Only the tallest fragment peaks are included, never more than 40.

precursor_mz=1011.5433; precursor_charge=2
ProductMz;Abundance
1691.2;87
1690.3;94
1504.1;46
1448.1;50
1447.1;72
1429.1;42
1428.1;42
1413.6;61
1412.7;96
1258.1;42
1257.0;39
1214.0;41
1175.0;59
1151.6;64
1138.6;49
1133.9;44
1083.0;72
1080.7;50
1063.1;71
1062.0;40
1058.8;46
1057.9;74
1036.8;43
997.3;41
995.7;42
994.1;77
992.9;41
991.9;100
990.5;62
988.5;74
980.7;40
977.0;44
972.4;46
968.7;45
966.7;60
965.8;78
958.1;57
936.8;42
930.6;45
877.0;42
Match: SSTGYVTLRPASLLGWWK
P(correct): 0.90
PTMs: none
Molecular formula: C95H144N24O25
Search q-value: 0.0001
Observed mass: 2021.072 Da
Order not shown by the fragments: S1-G4, Y5-V6, T7-L8, P10-A11, S12-L14, W16-K18
Peak labels:
y9 1057.9
y10 1214.0
y12 1428.1
y14 1690.3
b9 965.8
b11 1133.9
b14 1447.1
b15 1504.1
b9 isotope 966.7
y9 isotope 1058.8
y12 isotope 1429.1
b14 isotope 1448.1
y14 isotope 1691.2

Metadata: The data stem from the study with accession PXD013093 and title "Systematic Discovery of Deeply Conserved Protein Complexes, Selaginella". Sample from Selaginella moellendorffii. Sample conditions: run type: fraction series; material: green tissue; extract: native protein extract, size exclusion chromatography; fraction: SEC fraction 26. For digestion, trypsin was used. Which instrument? Orbitrap Fusion Lumos. Fragment m/z values are accurate only to about 0.5.